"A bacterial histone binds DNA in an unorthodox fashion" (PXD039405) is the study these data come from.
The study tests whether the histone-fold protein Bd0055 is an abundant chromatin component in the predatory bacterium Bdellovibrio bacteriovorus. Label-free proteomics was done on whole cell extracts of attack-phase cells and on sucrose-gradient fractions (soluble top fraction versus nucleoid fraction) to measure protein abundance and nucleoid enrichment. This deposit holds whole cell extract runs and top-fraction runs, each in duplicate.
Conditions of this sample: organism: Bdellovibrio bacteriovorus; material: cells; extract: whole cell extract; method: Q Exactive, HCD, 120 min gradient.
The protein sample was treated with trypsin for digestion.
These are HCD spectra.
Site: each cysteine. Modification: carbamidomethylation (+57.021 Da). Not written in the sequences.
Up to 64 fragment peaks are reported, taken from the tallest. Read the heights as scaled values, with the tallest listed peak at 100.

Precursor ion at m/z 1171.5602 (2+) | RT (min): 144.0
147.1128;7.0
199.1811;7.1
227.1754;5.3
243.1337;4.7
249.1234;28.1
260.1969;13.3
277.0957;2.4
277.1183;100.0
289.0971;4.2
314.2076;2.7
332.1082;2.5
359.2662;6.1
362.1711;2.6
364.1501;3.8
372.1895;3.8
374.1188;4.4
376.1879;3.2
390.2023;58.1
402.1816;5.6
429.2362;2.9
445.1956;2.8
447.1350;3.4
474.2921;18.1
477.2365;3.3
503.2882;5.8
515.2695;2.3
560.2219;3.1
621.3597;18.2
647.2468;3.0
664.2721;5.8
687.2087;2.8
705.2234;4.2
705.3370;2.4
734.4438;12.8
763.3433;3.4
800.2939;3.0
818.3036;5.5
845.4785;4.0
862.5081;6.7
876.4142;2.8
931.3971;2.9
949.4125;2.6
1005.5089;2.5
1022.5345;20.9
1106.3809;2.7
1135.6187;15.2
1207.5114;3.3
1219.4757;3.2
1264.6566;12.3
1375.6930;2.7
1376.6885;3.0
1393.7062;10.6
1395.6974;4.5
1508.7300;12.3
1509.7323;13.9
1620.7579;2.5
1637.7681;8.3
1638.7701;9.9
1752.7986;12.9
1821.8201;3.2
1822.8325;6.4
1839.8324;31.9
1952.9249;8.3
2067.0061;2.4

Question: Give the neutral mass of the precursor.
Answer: 2341.106 Da, calculated as (m/z − 1.00728) × 2.

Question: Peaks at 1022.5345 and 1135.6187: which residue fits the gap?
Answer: The gap comes to 113.0842. The residue that fits is leucine or isoleucine (L/I), residue mass 113.0841.

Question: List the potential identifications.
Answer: FELLSDEDEELCQLFDVIK
Probability: 0.99
Could also be: none

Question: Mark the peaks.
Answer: 147.11 y1, 260.20 y2, 359.27 y3, 474.29 y4, 621.36 y5, 734.44 y6, 862.51 y7, 1022.53 y8, 1135.62 y9, 1264.66 y10, 1393.71 y11, 1508.73 y12, 1637.77 y13, 1752.80 y14, 1839.83 y15, 1952.92 y16, 277.12 b2, 390.20 b3, 503.29 b4, 949.41 b8, 845.48 y7-NH3, 1005.51 y8-NH3, 1375.69 y11-H2O, 1376.69 y11-NH3, 1620.76 y13-NH3, 1821.82 y15-H2O, 372.19 b3-H2O, 931.40 b8-H2O, 249.12 a2, 199.18 LL-CO internal, 227.18 LL internal, 243.13 EL internal, 289.10 CQ internal, 314.21 LLS internal, 332.11 SDE internal, 362.17 FDV internal, 374.12 EDE internal, 376.19 LFD internal, 402.18 LCQ internal, 429.24 LLSD internal, 445.20 LSDE internal, 447.14 SDED internal, 1509.73 y12 isotope, 1638.77 y13 isotope, 1822.83 y15-H2O isotope